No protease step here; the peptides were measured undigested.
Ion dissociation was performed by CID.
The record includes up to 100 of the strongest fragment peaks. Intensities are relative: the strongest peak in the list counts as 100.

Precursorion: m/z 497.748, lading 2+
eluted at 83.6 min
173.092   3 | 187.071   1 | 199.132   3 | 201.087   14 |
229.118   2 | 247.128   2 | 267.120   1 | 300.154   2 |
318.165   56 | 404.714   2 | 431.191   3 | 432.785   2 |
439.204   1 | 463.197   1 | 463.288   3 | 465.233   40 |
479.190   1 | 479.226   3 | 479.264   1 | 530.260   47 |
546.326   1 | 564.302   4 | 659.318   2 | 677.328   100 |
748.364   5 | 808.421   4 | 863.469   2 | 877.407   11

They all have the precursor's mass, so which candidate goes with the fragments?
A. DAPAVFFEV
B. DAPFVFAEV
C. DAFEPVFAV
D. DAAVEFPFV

DAPFVFAEV, candidate B. Match counts for b and y ions: 5 for A, 11 for B, 3 for C and 3 for D.

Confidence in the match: 0.99
Fragment annotation: b6+ (677.328); y3+ (318.165); b5+ (530.260); y4+ (465.233); AE internal (201.087); b8+ (877.407); b7+ (748.364); y5+ (564.302); y7+ (808.421); b4+ (431.191); AE-CO internal (173.092); y2-H2O+ (229.118); b6-H2O+ (659.318); y2+ (247.128); y3-H2O+ (300.154); b2+ (187.071)